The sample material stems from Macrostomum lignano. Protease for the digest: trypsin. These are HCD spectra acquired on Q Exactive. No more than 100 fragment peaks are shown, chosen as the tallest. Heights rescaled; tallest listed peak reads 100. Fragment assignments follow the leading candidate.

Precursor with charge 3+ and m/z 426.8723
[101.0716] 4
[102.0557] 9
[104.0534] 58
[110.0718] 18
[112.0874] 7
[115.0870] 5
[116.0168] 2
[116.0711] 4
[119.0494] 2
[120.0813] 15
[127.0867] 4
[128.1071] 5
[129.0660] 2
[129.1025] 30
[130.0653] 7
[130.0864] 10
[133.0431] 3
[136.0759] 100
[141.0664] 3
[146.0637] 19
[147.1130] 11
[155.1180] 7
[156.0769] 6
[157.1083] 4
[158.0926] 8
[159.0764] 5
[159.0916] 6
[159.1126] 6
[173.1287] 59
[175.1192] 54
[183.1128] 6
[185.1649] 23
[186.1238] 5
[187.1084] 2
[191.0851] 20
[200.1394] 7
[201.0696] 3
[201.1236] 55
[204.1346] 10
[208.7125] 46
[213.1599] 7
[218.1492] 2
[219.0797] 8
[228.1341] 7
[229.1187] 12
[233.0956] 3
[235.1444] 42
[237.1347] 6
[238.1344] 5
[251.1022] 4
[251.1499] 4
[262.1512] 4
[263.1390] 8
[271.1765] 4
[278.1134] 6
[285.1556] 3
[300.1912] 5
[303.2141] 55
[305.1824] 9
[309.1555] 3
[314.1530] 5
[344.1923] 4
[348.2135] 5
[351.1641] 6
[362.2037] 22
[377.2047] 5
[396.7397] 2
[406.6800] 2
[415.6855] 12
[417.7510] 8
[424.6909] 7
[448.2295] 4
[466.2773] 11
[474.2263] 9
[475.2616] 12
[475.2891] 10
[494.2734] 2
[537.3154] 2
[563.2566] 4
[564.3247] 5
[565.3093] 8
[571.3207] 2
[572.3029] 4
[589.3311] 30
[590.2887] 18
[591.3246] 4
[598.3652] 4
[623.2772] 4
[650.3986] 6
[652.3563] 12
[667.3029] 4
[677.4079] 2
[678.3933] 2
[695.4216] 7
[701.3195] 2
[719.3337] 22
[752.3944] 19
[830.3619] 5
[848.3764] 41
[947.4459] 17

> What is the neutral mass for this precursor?
1277.595 Da. Working: subtract the proton mass 1.00728 from the m/z, then multiply by 3.

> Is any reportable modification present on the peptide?
Modifications to report: none.

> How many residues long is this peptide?
11 residues in total.

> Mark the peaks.
  175.1192 y1
  303.2141 y2
  475.2616 y4
  238.1344 y4^2
  590.2887 y5
  719.3337 y6
  848.3764 y7
  424.6909 y7^2
  947.4459 y8
  474.2263 y8^2
  219.0797 b2
  157.1083 y1-H2O
  158.0926 y1-NH3
  701.3195 y6-H2O
  351.1641 y6-H2O^2
  830.3619 y7-H2O
  415.6855 y7-H2O^2
  201.0696 b2-H2O
  314.1530 b3-H2O
  191.0851 a2
  300.1912 int(SLV)
  102.0557 imm. E
  104.0534 imm. M
  112.0874 imm. R-NH3

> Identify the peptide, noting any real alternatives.
MSLVEEDGDKR (prob. 99%)

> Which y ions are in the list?
y1, y2, y4, y5, y6, y7 and y8.

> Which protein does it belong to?
Uncharacterized protein (BOX15_Mlig007013g1, A0A267GFN8), residues 430 to 440; number of other genes with the same peptide: 2.

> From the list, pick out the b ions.
b2.